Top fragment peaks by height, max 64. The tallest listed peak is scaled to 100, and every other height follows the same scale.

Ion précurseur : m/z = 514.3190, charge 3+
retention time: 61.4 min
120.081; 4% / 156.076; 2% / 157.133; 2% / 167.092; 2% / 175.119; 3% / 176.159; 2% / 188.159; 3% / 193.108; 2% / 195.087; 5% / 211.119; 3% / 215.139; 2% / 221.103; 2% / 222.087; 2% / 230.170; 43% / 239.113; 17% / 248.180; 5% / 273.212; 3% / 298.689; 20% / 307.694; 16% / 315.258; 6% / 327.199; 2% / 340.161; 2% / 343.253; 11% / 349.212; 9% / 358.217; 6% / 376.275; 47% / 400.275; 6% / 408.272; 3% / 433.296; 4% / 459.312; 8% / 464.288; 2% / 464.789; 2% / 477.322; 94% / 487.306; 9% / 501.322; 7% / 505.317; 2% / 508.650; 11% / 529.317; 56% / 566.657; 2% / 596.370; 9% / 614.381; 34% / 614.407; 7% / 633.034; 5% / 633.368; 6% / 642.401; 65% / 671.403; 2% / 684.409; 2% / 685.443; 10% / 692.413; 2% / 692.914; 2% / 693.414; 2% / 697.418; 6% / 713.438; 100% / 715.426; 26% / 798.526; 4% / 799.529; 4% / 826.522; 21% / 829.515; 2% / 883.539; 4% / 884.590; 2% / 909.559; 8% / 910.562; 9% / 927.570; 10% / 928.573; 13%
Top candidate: [TMT6plex]-IGELAITHTK[TMT6plex]
Estimated probability: 99%
Modifications: a TMT 6/10/11-plex tag on the N-terminus and a TMT 6/10/11-plex tag on K10
Calculated mass: 1539.9390 Da
Precursor error: -2.5 ppm
Explained intensity: 85%
Backbone bonds with an ion: 9 of 9
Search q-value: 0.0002
Source protein: Exocyst complex component 6 (Sec15, Q9VDE6)
Observed mass: 1539.935 Da
Ions assigned:
211.119: internal TH-CO
215.139: internal IT
221.103: internal TH-H2O
230.170: cleaved tag
239.113: internal TH
298.689: y3-H2O++
307.694: y3++
315.258: a1+
340.161: internal THT
343.253: b1+
349.212: y4-H2O++
358.217: y4++
376.275: y1+
400.275: b2+
459.312: y2-H2O+
477.322: y2+
501.322: a3+
529.317: b3+
596.370: y3-H2O+
614.381: y3+
614.407: a4+
642.401: b4+
685.443: a5+
697.418: y4-H2O+
713.438: b5+
715.426: y4+
798.526: a6+
826.522: b6+
909.559: b7-H2O+
910.562: b7-H2O+ iso1
927.570: b7+

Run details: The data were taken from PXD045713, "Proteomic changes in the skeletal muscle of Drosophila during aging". Sampled organism(s): Drosophila melanogaster. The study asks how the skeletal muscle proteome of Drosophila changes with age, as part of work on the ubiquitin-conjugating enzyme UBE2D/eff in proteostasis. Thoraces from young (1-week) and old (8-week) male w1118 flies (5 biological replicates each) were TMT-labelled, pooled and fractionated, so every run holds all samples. Experimental condition: run type: fraction series; strain: w1118; material: thorax (skeletal muscle), male; mixed conditions: age 1 week and 8 weeks; fraction: 1. The proteins had been digested by trypsin. The fragmentation method was HCD, and the measurements were made on Orbitrap Fusion.